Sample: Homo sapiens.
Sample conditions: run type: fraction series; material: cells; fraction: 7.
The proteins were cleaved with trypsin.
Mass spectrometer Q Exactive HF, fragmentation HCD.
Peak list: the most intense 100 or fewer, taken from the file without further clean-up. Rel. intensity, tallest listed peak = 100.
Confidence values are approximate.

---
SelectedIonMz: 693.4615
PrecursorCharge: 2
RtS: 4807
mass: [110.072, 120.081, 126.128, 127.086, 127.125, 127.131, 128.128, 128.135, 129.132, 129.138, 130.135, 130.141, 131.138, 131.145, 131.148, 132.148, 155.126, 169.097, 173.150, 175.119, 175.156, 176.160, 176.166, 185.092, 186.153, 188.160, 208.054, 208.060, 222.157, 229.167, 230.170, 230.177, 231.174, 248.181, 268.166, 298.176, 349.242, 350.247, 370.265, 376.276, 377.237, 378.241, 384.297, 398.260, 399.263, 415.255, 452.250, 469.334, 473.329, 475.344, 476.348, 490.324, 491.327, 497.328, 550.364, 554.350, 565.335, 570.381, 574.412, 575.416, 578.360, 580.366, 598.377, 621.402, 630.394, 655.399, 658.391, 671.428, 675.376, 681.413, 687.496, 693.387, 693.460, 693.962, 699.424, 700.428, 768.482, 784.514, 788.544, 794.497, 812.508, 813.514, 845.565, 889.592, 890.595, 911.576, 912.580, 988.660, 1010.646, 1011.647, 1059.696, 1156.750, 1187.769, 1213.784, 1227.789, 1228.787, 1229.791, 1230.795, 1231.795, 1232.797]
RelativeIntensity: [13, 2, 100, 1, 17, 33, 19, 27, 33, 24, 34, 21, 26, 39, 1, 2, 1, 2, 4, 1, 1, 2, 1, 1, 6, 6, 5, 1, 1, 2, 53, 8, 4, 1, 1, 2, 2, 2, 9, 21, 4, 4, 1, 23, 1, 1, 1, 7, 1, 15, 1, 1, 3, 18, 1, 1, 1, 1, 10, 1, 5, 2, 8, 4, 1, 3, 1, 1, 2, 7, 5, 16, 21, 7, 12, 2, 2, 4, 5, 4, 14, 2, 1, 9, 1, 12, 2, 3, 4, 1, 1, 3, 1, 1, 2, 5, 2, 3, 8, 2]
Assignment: (tmt)-PAVTTLVVK(tmt)
Match probability: 99%
Competing matches: none in contention
Chemical formula: C59[13C]8H118N12[15N]2O16 | Calculated mass: 1384.9059 Da | Mass error: +1.8 ppm | Share of listed intensity explained: 82% | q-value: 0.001 | Protein: Host cell factor 1 (HCFC1, P51610) | Position in protein: 867-875 | Taxon: Homo sapiens | Measured neutral mass: 1384.908 Da | Residues the ladder does not order: none
Fragment assignments: 126.128 (reporter), 127.125 (reporter), 127.131 (reporter), 128.128 (reporter), 128.135 (reporter), 129.132 (reporter), 129.138 (reporter), 130.135 (reporter), 130.141 (reporter), 131.138 (reporter), 131.145 (reporter), 131.148 (reporter), 132.148 (reporter M+1), 230.170 (intact tag), 231.174 (intact tag M+1), 370.265 (a2+), 376.276 (y1+), 398.260 (b2+), 399.263 (b2+ M+1), 415.255 (internal VTTL), 469.334 (a3+), 475.344 (y2+), 476.348 (y2+ M+1), 497.328 (b3+), 570.381 (a4+), 574.412 (y3+), 575.416 (y3+ M+1), 580.366 (b4-H2O+), 598.377 (b4+), 671.428 (a5+), 681.413 (b5-H2O+), 687.496 (y4+), 693.460 (parent++), 693.962 (parent++ M+1), 699.424 (b5+), 700.428 (b5+ M+1), 784.514 (a6+), 788.544 (y5+), 794.497 (b6-H2O+), 812.508 (b6+), 813.514 (b6+ M+1), 889.592 (y6+), 890.595 (y6+ M+1), 911.576 (b7+), 912.580 (b7+ M+1), 988.660 (y7+), 1010.646 (b8+), 1011.647 (b8+ M+1), 1059.696 (y8+)